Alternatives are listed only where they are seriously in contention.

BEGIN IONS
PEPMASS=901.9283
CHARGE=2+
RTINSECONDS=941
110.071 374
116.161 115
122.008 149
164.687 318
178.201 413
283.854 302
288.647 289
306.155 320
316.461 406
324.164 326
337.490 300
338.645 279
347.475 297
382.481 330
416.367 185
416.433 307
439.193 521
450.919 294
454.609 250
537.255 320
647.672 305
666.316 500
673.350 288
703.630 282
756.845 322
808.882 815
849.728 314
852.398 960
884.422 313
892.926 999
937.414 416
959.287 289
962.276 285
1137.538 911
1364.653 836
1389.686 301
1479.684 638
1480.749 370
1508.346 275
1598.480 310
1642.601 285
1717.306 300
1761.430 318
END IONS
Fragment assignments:
537.255  y5
937.414  y8 +ERD
1137.538  y10 +TV
1364.653  y12 +NL
1479.684  y13 +D
808.882  y14++ +H
852.398  y15++ +S
324.164  b3 +VSH
439.193  b4 +D
666.316  b6 +NL
306.155  b3-H2O
892.926  parent-H2O++
110.071  H immonium
Interpretation: VSHDNLTVERDESSSK 90%
Modified residues: none | Calculated monoisotopic mass: 1801.8442 Da | Precursor error: -1.2 ppm | Bonds covered: 7 of 15 | Measured neutral mass: 1801.842 Da | Order not fixed by the main ion series: N5-L6, T7-V8, E9-D11, E12-K16

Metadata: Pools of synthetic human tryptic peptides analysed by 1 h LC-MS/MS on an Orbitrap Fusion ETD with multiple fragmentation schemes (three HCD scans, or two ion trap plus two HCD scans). Sample conditions: run type: standard. Ion dissociation was performed by HCD. Material: synthetic peptides.